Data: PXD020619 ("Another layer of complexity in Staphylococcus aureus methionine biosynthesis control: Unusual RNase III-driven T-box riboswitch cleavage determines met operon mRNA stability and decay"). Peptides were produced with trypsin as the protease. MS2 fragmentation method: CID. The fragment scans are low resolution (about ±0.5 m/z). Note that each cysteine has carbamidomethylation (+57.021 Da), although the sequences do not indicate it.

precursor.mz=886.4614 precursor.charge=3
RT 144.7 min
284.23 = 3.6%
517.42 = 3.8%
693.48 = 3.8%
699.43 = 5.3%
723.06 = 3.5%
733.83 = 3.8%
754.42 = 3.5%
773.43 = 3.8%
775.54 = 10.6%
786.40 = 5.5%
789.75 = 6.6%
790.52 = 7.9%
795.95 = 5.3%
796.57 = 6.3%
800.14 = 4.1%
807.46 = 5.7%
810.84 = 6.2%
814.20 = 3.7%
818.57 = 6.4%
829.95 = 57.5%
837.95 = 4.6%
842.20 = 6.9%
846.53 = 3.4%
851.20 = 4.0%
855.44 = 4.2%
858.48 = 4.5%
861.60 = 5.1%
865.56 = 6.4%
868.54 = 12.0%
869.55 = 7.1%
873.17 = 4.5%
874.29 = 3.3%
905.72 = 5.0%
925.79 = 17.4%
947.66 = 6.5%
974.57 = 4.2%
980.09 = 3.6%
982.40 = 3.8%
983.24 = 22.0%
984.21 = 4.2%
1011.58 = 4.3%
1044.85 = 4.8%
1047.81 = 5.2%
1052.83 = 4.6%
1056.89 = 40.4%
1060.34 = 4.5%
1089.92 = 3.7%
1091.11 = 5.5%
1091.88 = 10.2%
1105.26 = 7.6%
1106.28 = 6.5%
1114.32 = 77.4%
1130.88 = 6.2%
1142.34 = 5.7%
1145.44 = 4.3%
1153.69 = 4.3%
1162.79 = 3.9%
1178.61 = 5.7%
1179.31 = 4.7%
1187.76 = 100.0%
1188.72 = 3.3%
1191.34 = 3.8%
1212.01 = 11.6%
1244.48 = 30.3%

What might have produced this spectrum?
  AVIFDFDGTIIDTEQHLFNVINK[Label:13C(6)15N(2)] (confidence 99%)

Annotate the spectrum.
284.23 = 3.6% [b3]
517.42 = 3.8% [unknown]
693.48 = 3.8% [b6]
699.43 = 5.3% [unknown]
723.06 = 3.5% [unknown]
733.83 = 3.8% [unknown]
754.42 = 3.5% [unknown]
773.43 = 3.8% [unknown]
775.54 = 10.6% [unknown]
786.40 = 5.5% [unknown]
789.75 = 6.6% [unknown]
790.52 = 7.9% [unknown]
795.95 = 5.3% [unknown]
796.57 = 6.3% [unknown]
800.14 = 4.1% [unknown]
807.46 = 5.7% [unknown]
810.84 = 6.2% [unknown]
814.20 = 3.7% [unknown]
818.57 = 6.4% [unknown]
829.95 = 57.5% [y21+++]
837.95 = 4.6% [unknown]
842.20 = 6.9% [unknown]
846.53 = 3.4% [y14++]
851.20 = 4.0% [unknown]
855.44 = 4.2% [y7]
858.48 = 4.5% [unknown]
861.60 = 5.1% [unknown]
865.56 = 6.4% [b8]
868.54 = 12.0% [unknown]
869.55 = 7.1% [unknown]
873.17 = 4.5% [unknown]
874.29 = 3.3% [unknown]
905.72 = 5.0% [unknown]
925.79 = 17.4% [y16++]
947.66 = 6.5% [unknown]
974.57 = 4.2% [unknown]
980.09 = 3.6% [unknown]
982.40 = 3.8% [unknown]
983.24 = 22.0% [y17++]
984.21 = 4.2% [unknown]
1011.58 = 4.3% [unknown]
1044.85 = 4.8% [unknown]
1047.81 = 5.2% [unknown]
1052.83 = 4.6% [unknown]
1056.89 = 40.4% [y18++]
1060.34 = 4.5% [unknown]
1089.92 = 3.7% [unknown]
1091.11 = 5.5% [unknown]
1091.88 = 10.2% [unknown]
1105.26 = 7.6% [unknown]
1106.28 = 6.5% [unknown]
1114.32 = 77.4% [y19++]
1130.88 = 6.2% [unknown]
1142.34 = 5.7% [unknown]
1145.44 = 4.3% [unknown]
1153.69 = 4.3% [unknown]
1162.79 = 3.9% [unknown]
1178.61 = 5.7% [unknown]
1179.31 = 4.7% [unknown]
1187.76 = 100.0% [y20++]
1188.72 = 3.3% [unknown]
1191.34 = 3.8% [unknown]
1212.01 = 11.6% [unknown]
1244.48 = 30.3% [y21++]

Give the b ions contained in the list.
b3, b6 and b8.

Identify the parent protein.
Haloacid dehalogenase-like hydrolase (NWMN_2221, A0A0H3KIF3), residues 4 to 26.

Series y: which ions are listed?
y7, y14, y16, y17, y18, y19, y20 and y21.